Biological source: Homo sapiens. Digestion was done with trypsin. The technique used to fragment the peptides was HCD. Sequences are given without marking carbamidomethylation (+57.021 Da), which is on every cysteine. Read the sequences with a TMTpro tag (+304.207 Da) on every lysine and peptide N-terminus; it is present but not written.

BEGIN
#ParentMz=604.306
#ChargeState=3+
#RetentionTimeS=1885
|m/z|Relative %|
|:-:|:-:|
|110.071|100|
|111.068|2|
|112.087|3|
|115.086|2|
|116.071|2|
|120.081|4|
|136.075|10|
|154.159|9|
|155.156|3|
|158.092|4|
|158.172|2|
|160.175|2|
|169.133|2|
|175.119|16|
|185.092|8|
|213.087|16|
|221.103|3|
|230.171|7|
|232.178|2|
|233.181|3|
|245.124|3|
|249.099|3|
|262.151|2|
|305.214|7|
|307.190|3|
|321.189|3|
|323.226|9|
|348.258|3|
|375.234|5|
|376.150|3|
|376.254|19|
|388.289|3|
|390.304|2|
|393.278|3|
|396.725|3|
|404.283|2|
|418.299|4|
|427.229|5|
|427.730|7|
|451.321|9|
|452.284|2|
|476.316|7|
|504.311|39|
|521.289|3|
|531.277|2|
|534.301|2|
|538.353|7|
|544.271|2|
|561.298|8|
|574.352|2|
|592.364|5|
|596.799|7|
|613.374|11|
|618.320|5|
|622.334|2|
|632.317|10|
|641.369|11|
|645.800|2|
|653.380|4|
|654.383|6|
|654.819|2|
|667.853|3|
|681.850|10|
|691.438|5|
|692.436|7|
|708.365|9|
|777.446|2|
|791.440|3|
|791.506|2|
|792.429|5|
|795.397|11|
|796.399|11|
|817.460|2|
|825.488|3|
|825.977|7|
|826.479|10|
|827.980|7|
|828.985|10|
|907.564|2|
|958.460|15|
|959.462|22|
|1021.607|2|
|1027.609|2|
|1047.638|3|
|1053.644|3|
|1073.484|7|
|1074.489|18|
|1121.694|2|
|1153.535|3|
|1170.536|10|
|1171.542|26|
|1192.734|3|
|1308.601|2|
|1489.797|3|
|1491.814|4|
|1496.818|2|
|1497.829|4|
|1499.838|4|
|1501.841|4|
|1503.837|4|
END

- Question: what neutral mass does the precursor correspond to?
  First m/z − 1.00728, then × 3: 1809.896 Da.

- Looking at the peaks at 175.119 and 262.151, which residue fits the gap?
  Peak-to-peak difference 87.032; matches serine (S), residue mass 87.032.

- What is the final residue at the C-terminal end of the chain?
  Arginine, symbol R.

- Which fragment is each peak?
  - 175.119: y(1)
- 262.151: y(2)
- 375.234: y(3)
- 561.298: y(5)
- 708.365: y(6)
- 795.397: y(7)
- 958.460: y(8)
- 1073.484: y(9)
- 1170.536: y(10)
- 376.254: b(1)
- 504.311: b(2)
- 641.369: b(3)
- 321.189: b(3)^2+
- 427.229: b(5)^2+
- 158.092: y(1)-NH3
- 245.124: y(2)-NH3
- 544.271: y(5)-NH3
- 645.800: b(9)-NH3^2+
- 348.258: a(1)
- 476.316: a(2)
- 613.374: a(3)
- 185.092: internal-PD-CO
- 213.087: internal-PD
- 376.150: internal-PDY
- 110.071: immonium H
- 112.087: immonium R-NH3
- 120.081: immonium F
- 136.075: immonium Y
- 305.214: whole tag
- 796.399: y(7) isotope

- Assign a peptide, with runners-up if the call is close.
  AQHPDYSFGELSR
Est. probability: 0.99

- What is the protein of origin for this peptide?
  Protein polybromo-1 (PBRM1, Q86U86), residues 1399 to 1411.